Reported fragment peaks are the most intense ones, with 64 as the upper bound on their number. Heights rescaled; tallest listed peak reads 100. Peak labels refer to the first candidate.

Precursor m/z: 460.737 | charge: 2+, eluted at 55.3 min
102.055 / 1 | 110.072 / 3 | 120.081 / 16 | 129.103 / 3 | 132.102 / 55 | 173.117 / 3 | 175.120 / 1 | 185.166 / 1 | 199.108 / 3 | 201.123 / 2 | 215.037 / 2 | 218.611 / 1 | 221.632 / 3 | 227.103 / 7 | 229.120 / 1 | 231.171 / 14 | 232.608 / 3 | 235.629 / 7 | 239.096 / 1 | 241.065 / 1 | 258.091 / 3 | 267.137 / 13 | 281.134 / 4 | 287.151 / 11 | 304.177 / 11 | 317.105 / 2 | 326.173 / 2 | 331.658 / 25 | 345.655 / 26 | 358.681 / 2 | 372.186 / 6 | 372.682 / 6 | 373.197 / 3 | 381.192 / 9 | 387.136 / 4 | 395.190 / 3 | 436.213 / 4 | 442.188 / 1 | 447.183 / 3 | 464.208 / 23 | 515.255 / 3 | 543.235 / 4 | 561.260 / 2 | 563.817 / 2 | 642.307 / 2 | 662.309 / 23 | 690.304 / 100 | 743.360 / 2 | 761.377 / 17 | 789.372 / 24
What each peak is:
102.055: E immonium
120.081: F immonium
132.102: y1
199.108: internal PE-CO
201.123: internal EV-CO
227.103: internal PE
229.120: internal EV
231.171: y2
258.091: internal C(cam)P
281.134: b4^2
287.151: b2-NH3
304.177: b2
326.173: internal PEV
345.655: b5^2
387.136: internal C(cam)PE
395.190: b6^2
436.213: a3
447.183: b3-NH3
464.208: b3
543.235: internal RC(cam)PE
561.260: b4
662.309: a5
690.304: b5
761.377: a6
789.372: b6
Ranked matches:
#1 FRC(cam)PEVL (confidence 0.95)
Chemical formula: C41H65N11O11S
Matched intensity: 77%
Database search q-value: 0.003
Peptide ends: one end was not made by the enzyme

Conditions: This sample is of Marchantia polymorpha origin. Proteins were digested with trypsin. Run on Q Exactive, fragmented with HCD.